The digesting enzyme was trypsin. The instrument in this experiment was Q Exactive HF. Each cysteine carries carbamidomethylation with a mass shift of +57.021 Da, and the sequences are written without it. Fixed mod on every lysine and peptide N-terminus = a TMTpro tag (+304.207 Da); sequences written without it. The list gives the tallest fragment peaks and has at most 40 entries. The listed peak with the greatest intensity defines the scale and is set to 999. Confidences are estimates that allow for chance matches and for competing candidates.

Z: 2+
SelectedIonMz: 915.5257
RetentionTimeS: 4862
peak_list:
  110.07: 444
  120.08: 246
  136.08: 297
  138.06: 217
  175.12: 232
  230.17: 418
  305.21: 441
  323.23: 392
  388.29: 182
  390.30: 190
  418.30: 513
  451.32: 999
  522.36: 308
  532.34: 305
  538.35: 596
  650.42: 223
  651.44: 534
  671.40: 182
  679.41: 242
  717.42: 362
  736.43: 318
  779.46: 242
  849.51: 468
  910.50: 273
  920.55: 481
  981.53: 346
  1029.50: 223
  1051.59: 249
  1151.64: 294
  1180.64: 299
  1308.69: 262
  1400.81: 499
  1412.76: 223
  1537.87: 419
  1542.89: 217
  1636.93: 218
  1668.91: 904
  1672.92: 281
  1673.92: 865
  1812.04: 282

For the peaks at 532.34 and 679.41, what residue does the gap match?
The observed gap, 147.07, agrees with the residue mass of phenylalanine (F), 147.07.

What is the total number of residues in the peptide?
A total of 11 residues.

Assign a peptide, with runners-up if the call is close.
LNFGLAMEQAK (prob. 0.99)

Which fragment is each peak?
{"y1": 451.32, "y2": 522.36, "y3": 650.42, "y4": 779.46, "y5": 910.50, "y6": 981.53, "y8": 1151.64, "y10": 1412.76, "b1": 418.30, "b2": 532.34, "b3": 679.41, "b4": 736.43, "b5": 849.51, "b6": 920.55, "b7": 1051.59, "b8": 1180.64, "b9": 1308.69, "a1": 390.30, "imm. F": 120.08, "cleaved tag": 305.21}